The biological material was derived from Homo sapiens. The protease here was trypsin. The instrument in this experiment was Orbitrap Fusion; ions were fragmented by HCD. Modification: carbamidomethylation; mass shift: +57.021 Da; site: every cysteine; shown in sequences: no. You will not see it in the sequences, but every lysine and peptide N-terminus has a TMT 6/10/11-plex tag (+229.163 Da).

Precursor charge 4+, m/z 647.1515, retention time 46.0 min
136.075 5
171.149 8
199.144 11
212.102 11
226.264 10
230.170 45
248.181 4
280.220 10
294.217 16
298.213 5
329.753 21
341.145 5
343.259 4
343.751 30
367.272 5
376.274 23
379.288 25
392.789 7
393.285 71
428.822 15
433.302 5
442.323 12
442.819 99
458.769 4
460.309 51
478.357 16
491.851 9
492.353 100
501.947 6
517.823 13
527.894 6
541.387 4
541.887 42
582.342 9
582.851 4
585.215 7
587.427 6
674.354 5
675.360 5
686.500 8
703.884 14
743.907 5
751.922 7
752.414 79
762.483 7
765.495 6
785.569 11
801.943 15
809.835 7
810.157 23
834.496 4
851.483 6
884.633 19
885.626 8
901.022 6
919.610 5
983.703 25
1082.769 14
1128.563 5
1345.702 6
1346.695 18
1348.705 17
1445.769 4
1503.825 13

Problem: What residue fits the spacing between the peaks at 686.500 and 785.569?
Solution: Peak-to-peak difference 99.069; matches valine (V), residue mass 99.068.

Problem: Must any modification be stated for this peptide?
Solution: No, none.

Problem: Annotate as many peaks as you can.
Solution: b5(2+) = 492.353, b4(2+) = 442.819, y8(2+) = 752.414, b3(2+) = 393.285, y3(2+) = 460.309, intact tag = 230.170, b6(2+) = 541.887, b2(2+) = 343.751, b5 = 983.703, y1 = 376.274, b4 = 884.633, b1(2+) = 294.217, y9(2+) = 801.943, b6 = 1082.769, y7(2+) = 703.884, y4(2+) = 517.823, y8 = 1503.825, b3 = 785.569, internal PN = 212.102, internal VV = 199.144, y5(2+) = 582.342, internal VV-CO = 171.149, b2 = 686.500, internal PNEED = 585.215, b1 = 587.427, y8(3+) = 501.947, y10(2+) = 851.483, y11(2+) = 901.022, y3 = 919.610, internal VVV = 298.213, internal PNE = 341.145, y8-NH3(2+) = 743.907, y2(2+) = 367.272

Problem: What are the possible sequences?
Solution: KVVVVVPNEEDWKK
Posterior probability: 99%
Also possible: none found